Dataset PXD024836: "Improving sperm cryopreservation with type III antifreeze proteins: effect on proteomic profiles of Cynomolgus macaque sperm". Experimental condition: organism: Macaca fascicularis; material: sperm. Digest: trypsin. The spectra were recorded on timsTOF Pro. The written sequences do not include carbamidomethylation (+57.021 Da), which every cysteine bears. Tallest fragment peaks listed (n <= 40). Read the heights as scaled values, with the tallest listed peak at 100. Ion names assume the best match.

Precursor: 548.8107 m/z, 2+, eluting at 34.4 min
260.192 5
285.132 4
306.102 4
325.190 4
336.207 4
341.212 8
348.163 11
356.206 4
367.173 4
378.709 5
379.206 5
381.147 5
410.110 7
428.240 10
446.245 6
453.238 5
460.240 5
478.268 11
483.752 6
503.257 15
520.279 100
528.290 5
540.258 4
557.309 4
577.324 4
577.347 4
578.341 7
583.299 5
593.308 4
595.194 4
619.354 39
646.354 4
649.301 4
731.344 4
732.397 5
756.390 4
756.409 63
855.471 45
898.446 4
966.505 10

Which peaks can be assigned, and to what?
y4 = 520.279 | y5 +V = 619.354 | y6 +H = 756.409 | y6^2 = 378.709 | y7 +V = 855.471 | y7^2 = 428.240 | b3 +LQV = 341.212 | b4 +H = 478.268 | b5 +V = 577.347 | y4-17 = 503.257 | y8-17 = 966.505 | y8-17^2 = 483.752 | b8-17^2 = 453.238

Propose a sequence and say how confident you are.
  LQVHVPTFR: 0.98

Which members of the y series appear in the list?
y4, y5, y6 and y7.